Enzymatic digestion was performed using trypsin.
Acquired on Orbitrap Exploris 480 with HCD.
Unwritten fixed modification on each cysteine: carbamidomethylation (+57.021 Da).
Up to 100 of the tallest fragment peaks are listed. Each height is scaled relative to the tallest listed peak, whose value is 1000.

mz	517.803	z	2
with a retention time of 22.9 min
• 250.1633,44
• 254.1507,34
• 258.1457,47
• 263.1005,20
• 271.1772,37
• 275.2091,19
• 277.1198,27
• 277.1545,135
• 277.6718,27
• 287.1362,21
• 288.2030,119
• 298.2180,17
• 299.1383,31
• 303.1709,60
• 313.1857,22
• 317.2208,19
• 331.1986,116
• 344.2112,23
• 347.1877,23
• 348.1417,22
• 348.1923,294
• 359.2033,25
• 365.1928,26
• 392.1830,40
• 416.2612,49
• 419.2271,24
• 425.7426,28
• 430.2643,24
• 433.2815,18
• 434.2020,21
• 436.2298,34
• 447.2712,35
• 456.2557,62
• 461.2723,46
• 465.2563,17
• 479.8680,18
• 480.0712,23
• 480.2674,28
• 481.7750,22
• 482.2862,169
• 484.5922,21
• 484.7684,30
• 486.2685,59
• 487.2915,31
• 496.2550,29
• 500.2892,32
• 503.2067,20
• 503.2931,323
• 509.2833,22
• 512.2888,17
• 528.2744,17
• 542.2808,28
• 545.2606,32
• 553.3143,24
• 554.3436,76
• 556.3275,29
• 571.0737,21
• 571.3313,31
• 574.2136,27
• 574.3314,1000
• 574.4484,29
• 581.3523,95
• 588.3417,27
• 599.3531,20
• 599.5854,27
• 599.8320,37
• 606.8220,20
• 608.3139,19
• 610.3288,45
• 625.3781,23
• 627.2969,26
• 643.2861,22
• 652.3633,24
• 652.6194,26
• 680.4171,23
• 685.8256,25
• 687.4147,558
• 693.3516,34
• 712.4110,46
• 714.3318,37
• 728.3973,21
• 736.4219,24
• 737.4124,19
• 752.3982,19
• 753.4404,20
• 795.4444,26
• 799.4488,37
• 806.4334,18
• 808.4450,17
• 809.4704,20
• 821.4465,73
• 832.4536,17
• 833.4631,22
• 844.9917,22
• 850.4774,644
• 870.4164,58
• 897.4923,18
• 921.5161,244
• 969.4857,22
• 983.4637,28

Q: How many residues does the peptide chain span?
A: Residue count: 9.

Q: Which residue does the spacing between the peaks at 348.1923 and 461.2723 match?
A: Gap: 113.0800 | Match: leucine or isoleucine (L/I) | Residue mass: 113.0841

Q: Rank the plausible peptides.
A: LAYLASQLR
How sure: firm

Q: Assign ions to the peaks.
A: y2-17 271.1772, internal YL 277.1545, internal ASQ 287.1362, y2 288.2030, y6^2 344.2112, b3 348.1923, y3 416.2612, internal AYLA 419.2271, y7^2 425.7426, a4 433.2815, b4 461.2723, y4-17 486.2685, y4 503.2931, y5 574.3314, y6 687.4147, y7 850.4774, y8 921.5161
Likely interfering peptide: EFTKPIAGFIAGQSAPPGKR [z=4] - b2 277.1198, y5 554.3436, y6 625.3781, y7 712.4110, y9 897.4923